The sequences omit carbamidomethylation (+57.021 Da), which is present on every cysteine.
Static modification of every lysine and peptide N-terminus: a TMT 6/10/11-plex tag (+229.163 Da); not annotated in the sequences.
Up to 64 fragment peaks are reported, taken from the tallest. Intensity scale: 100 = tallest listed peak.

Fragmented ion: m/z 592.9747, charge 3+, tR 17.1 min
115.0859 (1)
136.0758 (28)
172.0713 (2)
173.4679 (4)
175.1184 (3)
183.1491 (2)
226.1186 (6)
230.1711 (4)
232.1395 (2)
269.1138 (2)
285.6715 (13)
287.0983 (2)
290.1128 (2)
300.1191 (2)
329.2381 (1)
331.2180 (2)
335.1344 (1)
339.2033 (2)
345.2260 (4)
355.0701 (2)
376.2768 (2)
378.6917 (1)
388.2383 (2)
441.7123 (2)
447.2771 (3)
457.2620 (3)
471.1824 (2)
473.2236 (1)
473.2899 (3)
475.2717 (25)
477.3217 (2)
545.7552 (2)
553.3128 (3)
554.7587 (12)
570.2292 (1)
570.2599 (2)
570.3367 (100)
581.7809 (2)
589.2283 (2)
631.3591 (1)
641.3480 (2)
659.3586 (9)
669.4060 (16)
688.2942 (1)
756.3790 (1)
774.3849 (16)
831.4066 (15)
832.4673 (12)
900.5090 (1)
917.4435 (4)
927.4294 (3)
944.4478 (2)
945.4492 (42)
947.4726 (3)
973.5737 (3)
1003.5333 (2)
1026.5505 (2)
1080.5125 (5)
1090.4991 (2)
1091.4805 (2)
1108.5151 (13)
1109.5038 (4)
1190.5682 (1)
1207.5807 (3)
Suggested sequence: TGSPSDGNYVPQLGR - confident, 99%
Modifications: only the fixed ones; Elemental formula: C73[13C]4H122N21[15N]O26; Mass error: +1.0 ppm; Share of listed intensity explained: 84%; Backbone bonds with an ion: 12 of 14; Protein: Flagellar associated protein (CHLRE_02g077800v5, A0A2K3E0C1); Protein positions: 702-716; Species: Chlamydomonas reinhardtii; Neutral mass: 1775.902 Da; Peptide ends: one end was not made by the enzyme
Fragment annotation: Y immonium = 136.0758; internal GN = 172.0713; y1 = 175.1184; internal PQ = 226.1186; cleaved tag = 230.1711; y2 = 232.1395; y5^2 = 285.6715; internal DGN = 287.0983; internal PSD = 300.1191; b1 = 331.2180; internal GNY = 335.1344; internal PQL = 339.2033; y3 = 345.2260; b2 = 388.2383; a3 = 447.2771; b3-18 = 457.2620; internal PSDGN = 471.1824; b3 = 475.2717; y5-17 = 553.3128; y5 = 570.3367; a5 = 631.3591; b5-18 = 641.3480; b5 = 659.3586; y6 = 669.4060; b6-18 = 756.3790; b6 = 774.3849; b7 = 831.4066; y7 = 832.4673; b8-18 = 927.4294; b8 = 945.4492; y9 = 1003.5333; a9 = 1080.5125; b9-18 = 1090.4991; b9-17 = 1091.4805; b9 = 1108.5151; b10 = 1207.5807

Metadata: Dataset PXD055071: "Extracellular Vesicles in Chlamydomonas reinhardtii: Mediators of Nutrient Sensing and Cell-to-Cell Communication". Taxonomy: Chlamydomonas reinhardtii. The protein sample was treated with trypsin for digestion. Tandem mass spectra were obtained on Orbitrap Fusion by means of HCD fragmentation.